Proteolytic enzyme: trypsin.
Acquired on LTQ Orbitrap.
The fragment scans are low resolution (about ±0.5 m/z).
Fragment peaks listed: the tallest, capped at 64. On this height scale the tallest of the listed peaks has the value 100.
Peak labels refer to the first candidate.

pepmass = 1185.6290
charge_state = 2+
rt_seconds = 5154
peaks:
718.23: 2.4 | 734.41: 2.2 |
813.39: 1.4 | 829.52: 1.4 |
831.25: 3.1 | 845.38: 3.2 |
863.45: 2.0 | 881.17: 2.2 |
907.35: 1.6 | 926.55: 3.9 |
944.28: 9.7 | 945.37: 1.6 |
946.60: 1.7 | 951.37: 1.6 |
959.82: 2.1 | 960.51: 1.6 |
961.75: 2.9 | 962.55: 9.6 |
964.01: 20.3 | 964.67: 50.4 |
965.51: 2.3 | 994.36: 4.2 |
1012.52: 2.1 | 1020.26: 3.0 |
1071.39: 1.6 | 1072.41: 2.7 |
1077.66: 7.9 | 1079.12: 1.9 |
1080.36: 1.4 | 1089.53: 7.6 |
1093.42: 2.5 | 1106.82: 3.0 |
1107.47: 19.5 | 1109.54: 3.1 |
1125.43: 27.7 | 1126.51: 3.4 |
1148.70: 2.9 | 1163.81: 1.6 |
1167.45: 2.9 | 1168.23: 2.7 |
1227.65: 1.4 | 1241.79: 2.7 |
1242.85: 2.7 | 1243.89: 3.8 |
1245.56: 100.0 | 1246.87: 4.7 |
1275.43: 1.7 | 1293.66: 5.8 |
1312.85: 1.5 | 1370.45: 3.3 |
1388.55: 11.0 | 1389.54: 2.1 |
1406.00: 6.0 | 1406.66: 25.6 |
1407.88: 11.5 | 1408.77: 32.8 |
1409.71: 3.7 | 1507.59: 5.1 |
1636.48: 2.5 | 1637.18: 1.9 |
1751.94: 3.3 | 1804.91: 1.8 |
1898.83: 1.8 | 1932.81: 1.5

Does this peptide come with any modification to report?
Reportable modification: yes; a heavy SILAC label on K22.

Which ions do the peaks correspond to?
y9 at 964.67; y10 +L at 1077.66; y11 +A at 1148.70; y12 +P at 1245.56; y13 +Y at 1408.77; y16 +DEV at 1751.94; b7 at 734.41; b8 +E at 863.45; b9 +V at 962.55; b10 +Y at 1125.43; b12 +PA at 1293.66; b13 +L at 1406.66; b17 at 1804.91; b8-H2O at 845.38; b9-H2O at 944.28; b10-H2O at 1107.47; b13-H2O at 1388.55; b9-H2O M+1 at 945.37; y9 M+1 at 965.51; b10 M+1 at 1126.51; b13-H2O M+1 at 1389.54; y13 M+1 at 1409.71

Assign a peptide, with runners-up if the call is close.
LLSSAFDEVYPALPSDVQTAIK[Label:13C(6)] - 99%

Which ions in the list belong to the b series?
b7, b8, b9, b10, b12, b13 and b17.

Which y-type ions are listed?
y9, y10, y11, y12, y13 and y16.

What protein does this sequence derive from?
Importin-5 (Ipo5, Q8BKC5), residues 69 to 90.

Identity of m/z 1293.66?
The peak at m/z 1293.66 is b12: the first 12 residues (LLSSAFDEVYPA), charge 1+.